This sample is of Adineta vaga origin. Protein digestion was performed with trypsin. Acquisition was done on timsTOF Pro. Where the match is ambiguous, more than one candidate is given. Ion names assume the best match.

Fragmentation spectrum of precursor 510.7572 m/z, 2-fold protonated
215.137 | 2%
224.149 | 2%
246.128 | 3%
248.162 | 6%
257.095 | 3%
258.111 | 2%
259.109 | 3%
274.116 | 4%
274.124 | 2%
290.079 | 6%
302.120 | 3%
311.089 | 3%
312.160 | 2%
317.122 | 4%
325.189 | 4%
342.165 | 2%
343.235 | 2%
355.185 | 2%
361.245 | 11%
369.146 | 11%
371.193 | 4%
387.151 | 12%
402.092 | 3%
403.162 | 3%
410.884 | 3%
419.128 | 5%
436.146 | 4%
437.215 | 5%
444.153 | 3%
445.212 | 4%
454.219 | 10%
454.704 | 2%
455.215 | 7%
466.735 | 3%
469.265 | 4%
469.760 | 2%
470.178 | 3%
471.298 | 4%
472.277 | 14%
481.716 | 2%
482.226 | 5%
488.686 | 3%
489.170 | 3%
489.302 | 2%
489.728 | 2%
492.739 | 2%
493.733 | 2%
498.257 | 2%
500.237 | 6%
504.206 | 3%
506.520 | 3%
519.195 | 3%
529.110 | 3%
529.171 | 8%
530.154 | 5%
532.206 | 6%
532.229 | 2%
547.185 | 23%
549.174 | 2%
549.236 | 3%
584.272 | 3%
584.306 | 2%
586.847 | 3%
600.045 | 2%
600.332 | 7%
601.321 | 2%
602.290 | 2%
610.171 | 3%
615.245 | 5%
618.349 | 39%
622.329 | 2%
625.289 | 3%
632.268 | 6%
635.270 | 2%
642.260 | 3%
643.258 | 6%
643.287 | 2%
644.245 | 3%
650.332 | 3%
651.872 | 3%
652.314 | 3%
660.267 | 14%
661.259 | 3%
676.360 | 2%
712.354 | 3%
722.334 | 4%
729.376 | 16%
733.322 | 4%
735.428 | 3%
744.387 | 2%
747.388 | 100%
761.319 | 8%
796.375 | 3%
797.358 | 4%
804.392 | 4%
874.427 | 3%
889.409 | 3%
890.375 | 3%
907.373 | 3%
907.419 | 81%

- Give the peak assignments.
  m/z 248.162: y2
m/z 361.245: y3
m/z 489.302: y4
m/z 618.349: y5
m/z 747.388: y6
m/z 907.419: y7
m/z 454.219: y7++
m/z 274.124: b2
m/z 403.162: b3
m/z 532.206: b4
m/z 660.267: b5
m/z 343.235: y3-H2O
m/z 471.298: y4-H2O
m/z 472.277: y4-NH3
m/z 600.332: y5-H2O
m/z 601.321: y5-NH3
m/z 729.376: y6-H2O
m/z 889.409: y7-H2O
m/z 890.375: y7-NH3
m/z 445.212: y7-H2O++
m/z 642.260: b5-H2O
m/z 246.128: a2
m/z 632.268: a5
m/z 215.137: LT internal
m/z 258.111: EQ internal
m/z 290.079: C(+57.02)E internal
m/z 371.193: EQL internal
m/z 387.151: EEQ internal
m/z 500.237: EEQL internal
m/z 547.185: C(+57.02)EEQ internal

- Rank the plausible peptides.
  LC(+57.02)EEQLTK [very strong]

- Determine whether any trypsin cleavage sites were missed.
  There are none.

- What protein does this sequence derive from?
  AAA+ ATPase domain-containing protein (EDS130_LOCUS8074, A0A813XL64, Adineta ricciae), residues 2125 to 2132 (other genes whose proteins hold it: 8).

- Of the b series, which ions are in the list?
  b2, b3, b4 and b5.

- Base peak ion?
  The ion observed at m/z 747.388 is y6. It represents the last 6 residues (EEQLTK), charge 1+.